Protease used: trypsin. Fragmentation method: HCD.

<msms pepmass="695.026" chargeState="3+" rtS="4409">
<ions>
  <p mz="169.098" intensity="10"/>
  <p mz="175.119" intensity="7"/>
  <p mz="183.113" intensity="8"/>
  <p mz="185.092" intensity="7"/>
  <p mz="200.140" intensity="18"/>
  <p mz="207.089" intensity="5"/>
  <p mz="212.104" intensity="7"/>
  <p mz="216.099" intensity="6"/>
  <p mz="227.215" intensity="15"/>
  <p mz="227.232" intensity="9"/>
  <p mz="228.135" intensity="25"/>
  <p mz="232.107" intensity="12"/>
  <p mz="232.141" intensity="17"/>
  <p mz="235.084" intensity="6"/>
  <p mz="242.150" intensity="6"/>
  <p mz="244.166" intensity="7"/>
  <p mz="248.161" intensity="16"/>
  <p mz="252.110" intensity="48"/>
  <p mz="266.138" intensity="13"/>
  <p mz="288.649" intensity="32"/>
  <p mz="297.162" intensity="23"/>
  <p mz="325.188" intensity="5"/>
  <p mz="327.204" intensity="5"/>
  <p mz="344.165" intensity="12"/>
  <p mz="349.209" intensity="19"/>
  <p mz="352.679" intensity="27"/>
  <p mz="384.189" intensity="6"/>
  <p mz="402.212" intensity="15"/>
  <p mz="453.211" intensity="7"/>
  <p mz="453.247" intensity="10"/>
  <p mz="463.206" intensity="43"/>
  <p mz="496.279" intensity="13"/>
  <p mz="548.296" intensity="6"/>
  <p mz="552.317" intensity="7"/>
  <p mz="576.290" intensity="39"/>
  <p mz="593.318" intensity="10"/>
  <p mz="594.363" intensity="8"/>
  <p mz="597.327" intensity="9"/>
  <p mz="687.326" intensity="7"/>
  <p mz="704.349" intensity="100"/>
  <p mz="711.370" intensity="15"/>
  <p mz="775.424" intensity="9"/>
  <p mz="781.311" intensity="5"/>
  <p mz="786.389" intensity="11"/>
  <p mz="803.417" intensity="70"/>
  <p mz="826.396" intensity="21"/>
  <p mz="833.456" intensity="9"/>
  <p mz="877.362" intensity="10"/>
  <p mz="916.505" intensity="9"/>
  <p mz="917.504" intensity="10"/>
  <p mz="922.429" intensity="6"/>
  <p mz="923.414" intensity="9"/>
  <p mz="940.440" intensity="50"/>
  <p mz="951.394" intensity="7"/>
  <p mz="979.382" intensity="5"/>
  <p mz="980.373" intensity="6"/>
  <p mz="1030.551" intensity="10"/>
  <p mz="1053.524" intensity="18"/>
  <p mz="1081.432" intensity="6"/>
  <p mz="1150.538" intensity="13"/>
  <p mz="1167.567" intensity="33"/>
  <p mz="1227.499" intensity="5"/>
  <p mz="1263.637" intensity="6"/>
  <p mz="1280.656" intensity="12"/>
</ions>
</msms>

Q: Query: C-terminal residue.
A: Lysine (K)

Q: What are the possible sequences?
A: HNPNLQVLNLNDNTFTTK (confidence 99%)

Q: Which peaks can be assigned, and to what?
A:
m/z 248.161: y2
m/z 349.209: y3
m/z 496.279: y4
m/z 597.327: y5
m/z 711.370: y6
m/z 826.396: y7
m/z 940.440: y8
m/z 1053.524: y9
m/z 1167.567: y10
m/z 1280.656: y11
m/z 252.110: b2
m/z 463.206: b4
m/z 232.107: b4^2+
m/z 576.290: b5
m/z 288.649: b5^2+
m/z 704.349: b6
m/z 352.679: b6^2+
m/z 803.417: b7
m/z 402.212: b7^2+
m/z 916.505: b8
m/z 1030.551: b9
m/z 922.429: y8-H2O
m/z 923.414: y8-NH3
m/z 1150.538: y10-NH3
m/z 1263.637: y11-NH3
m/z 235.084: b2-NH3
m/z 687.326: b6-NH3
m/z 344.165: b6-NH3^2+
m/z 786.389: b7-NH3
m/z 548.296: a5
m/z 775.424: a7
m/z 200.140: internal-NL-CO
m/z 212.104: internal-NP
m/z 216.099: internal-NT
m/z 228.135: internal-NL
m/z 242.150: internal-LQ
m/z 325.188: internal-PNL
m/z 327.204: internal-VLN
m/z 453.247: internal-PNLQ
m/z 552.317: internal-PNLQV
m/z 917.504: b8 isotope